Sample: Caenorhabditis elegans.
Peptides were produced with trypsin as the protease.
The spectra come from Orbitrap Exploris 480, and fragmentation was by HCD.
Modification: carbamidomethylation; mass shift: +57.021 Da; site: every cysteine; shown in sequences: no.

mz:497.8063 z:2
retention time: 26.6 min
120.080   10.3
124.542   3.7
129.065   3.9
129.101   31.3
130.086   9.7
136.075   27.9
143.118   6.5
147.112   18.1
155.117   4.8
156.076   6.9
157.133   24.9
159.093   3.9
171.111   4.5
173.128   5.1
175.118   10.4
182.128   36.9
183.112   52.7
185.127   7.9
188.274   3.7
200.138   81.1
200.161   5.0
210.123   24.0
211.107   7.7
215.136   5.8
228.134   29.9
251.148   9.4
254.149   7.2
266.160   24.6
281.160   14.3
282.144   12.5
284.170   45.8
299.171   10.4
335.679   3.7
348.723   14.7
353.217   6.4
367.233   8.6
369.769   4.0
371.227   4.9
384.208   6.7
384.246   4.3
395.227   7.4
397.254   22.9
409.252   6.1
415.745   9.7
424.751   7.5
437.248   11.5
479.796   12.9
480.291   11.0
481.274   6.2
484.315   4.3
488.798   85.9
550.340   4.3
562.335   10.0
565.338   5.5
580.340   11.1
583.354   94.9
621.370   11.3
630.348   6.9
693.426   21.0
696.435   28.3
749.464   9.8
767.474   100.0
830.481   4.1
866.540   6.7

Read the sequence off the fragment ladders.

The precursor, m/z 497.8063 with charge state 2+, has neutral mass 993.598 Da.

y ladder, read from the C-terminal end, beginning with water plus a proton (19.018):
y1 147.112: +128.094 = K
y2 284.170: +137.058 = H
y3 397.254: +113.084 = L/I
y5 583.354: +186.100 = a gap (could be S + V, in either order)
y6 696.435: +113.081 = L/I
y7 767.474: +71.039 = A
y8 866.540: +99.066 = V
Remainder from the last y ion to MH+: 128.07 = Q

The b ladder begins at 1.007 (a proton) and is read from the N-terminus:
b2 228.134: +227.127 = a gap (could be A + R, or L/I + N, or Q + V, in either order)
b3 299.171: +71.037 = A

The steps fix QVAL[gap 186.100]LHK, where a mass stands for residues that they leave open. Mass does not tell L from I, so L stands for either.

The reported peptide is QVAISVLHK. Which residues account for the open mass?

- SV: calculated 186.100, observed 186.100
The whole peptide comes to 993.597 Da, against 993.598 measured.

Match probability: 99%
Ions assigned: 129.101 -> y1-H2O; 130.086 -> y1-NH3; 143.118 -> internal VA-CO; 147.112 -> y1; 157.133 -> internal AI-CO; 171.111 -> internal VA; 185.127 -> internal AI; 200.138 -> a2; 210.123 -> b2-H2O; 211.107 -> b2-NH3; 228.134 -> b2; 251.148 -> internal LH; 266.160 -> y2-H2O; 281.160 -> b3-H2O; 282.144 -> b3-NH3; 284.170 -> y2; 299.171 -> b3; 348.723 -> y6(2+); 371.227 -> internal VAIS; 395.227 -> b4-NH3; 397.254 -> y3; 415.745 -> b8-H2O(2+); 424.751 -> b8(2+); 437.248 -> internal SVLH; 481.274 -> b5-H2O; 488.798 -> precursor-H2O(2+); 565.338 -> y5-H2O; 580.340 -> b6-H2O; 583.354 -> y5; 693.426 -> b7-H2O; 696.435 -> y6; 749.464 -> y7-H2O; 767.474 -> y7; 830.481 -> b8-H2O; 866.540 -> y8